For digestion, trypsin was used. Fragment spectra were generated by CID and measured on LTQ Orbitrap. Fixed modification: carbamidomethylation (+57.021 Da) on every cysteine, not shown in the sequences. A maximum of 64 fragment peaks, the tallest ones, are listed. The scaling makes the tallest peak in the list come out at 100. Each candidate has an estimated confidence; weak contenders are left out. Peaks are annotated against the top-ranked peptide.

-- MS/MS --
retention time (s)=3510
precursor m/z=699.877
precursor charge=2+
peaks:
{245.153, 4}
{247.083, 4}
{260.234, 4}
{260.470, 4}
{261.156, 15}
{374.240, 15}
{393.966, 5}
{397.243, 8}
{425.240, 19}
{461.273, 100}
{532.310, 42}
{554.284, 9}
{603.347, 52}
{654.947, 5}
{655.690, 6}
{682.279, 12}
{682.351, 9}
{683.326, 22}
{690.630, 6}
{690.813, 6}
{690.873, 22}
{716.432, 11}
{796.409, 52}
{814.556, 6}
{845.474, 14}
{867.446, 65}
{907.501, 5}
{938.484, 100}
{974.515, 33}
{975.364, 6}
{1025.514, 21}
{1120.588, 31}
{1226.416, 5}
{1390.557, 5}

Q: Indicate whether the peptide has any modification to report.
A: Yes - cyclisation to pyroglutamate on the N-terminus.

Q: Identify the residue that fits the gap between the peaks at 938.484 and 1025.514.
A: It works out to 87.030, which fits serine (S) (residue mass 87.032).

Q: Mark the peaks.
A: 261.156 = y2 | 374.240 = y3 | 397.243 = a4 | 425.240 = b4 | 461.273 = y4 | 532.310 = y5 | 554.284 = b5 | 603.347 = y6 | 683.326 = b6 | 690.873 = parent-H2O++ | 716.432 = y7 | 796.409 = b7 | 845.474 = y8 | 867.446 = b8 | 938.484 = b9 | 974.515 = y9 | 1025.514 = b10 | 1120.588 = b11-H2O

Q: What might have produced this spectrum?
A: [-17.0265]-QTLVEEIAASINK - confident, 99%

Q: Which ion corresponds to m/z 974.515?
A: The signal at m/z 974.515 is annotated y9: the last 9 residues (EEIAASINK), charge 1+.

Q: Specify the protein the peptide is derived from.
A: Arginine--tRNA ligase (argS, Q932F6), residues 9 to 21.

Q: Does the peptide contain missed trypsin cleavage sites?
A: None were missed.